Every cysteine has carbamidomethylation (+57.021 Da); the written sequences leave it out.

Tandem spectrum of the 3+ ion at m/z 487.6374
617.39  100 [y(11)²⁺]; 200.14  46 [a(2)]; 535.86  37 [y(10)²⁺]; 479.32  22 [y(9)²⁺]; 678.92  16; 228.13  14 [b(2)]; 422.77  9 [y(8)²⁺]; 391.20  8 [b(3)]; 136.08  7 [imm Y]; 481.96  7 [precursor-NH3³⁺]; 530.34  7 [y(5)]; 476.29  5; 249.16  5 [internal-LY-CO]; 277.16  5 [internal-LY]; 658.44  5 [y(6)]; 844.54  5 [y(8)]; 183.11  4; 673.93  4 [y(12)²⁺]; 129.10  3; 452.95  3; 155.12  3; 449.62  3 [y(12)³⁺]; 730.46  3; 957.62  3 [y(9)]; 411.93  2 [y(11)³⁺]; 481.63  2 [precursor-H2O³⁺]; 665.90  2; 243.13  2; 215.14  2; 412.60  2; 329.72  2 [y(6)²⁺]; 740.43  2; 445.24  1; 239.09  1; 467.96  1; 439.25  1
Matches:
* NLYIISVKGIKGR | 0.99
Chemical formula: C67H117N19O17 | Calculated mass: 1459.8875 Da | Precursor error: +2.0 ppm | Cleavages seen: 7 of 12 | Protein: Large ribosomal subunit protein uL14 (RPL23, P62829) | Location: 36-48

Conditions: Derived from Homo sapiens. Proteins were digested with trypsin. The technique used to fragment the peptides was HCD.